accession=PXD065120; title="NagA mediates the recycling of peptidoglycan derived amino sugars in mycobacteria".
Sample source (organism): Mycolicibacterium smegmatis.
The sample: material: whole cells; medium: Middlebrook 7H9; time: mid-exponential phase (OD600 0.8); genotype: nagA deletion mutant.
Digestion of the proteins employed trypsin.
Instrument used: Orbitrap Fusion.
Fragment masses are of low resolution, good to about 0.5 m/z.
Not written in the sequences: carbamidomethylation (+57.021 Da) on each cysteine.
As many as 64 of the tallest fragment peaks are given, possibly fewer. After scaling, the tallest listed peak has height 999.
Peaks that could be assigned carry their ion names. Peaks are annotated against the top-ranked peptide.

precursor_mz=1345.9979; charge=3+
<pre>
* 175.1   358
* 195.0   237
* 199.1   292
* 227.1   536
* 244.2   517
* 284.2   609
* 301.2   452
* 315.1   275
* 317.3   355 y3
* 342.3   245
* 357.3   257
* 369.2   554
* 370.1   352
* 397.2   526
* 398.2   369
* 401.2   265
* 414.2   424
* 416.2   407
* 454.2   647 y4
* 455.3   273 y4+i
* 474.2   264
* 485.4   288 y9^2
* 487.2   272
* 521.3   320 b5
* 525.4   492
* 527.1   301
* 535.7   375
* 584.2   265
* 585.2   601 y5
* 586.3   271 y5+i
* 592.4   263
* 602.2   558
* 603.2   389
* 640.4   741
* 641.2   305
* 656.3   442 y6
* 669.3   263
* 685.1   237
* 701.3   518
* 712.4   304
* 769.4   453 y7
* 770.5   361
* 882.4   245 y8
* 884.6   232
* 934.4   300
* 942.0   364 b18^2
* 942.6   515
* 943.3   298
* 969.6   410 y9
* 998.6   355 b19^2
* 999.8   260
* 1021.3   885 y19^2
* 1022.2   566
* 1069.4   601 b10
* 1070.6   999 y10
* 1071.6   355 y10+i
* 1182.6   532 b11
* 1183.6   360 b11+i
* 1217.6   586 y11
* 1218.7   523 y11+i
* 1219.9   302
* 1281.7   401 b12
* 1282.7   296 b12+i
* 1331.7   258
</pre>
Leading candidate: NVGHLM[Oxidation]TNDAIVDADGNEIPEGIQDALFTSLIAMHGLK [fairly high, 90%]
Modifications: oxidation on M6
Elemental formula: C174H279N47O59S2
Calculated monoisotopic mass: 4034.9718 Da
Matched intensity: 41%
Source protein: Malate synthase G (glcB, I7FMS9)
Species: Mycolicibacterium smegmatis